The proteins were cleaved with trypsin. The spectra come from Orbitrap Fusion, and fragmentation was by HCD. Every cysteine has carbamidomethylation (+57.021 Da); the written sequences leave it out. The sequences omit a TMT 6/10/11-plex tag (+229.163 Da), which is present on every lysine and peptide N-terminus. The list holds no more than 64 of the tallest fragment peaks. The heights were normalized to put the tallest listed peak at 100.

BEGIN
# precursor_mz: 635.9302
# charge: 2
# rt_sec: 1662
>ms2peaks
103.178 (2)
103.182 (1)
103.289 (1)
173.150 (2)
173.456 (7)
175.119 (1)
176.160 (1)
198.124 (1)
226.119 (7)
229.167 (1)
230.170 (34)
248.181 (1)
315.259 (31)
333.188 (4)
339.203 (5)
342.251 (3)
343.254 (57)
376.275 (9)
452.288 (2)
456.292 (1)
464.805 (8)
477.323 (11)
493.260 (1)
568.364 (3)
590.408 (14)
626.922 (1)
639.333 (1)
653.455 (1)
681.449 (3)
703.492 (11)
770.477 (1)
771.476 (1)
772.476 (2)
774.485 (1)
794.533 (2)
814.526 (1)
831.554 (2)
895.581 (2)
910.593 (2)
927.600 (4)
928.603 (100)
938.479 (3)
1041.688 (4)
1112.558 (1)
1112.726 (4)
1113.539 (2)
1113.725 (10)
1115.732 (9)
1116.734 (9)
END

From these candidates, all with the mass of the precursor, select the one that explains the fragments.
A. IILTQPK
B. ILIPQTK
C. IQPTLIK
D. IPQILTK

D
Matched ions (b and y): 5 for A, 7 for B, 7 for C and 12 for D.

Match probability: 0.99
What each peak is:
* 198.124 = int(PQ-CO)
* 226.119 = int(PQ)
* 230.170 = cleaved tag
* 315.259 = a1
* 339.203 = int(PQI)
* 343.254 = b1
* 376.275 = y1
* 452.288 = int(PQIL)
* 456.292 = y6-NH3(2+)
* 464.805 = y6(2+)
* 477.323 = y2
* 568.364 = b3
* 590.408 = y3
* 626.922 = precursor-H2O(2+)
* 653.455 = a4
* 681.449 = b4
* 703.492 = y4
* 794.533 = b5
* 814.526 = y5-NH3
* 831.554 = y5
* 895.581 = b6
* 910.593 = y6-H2O
* 928.603 = y6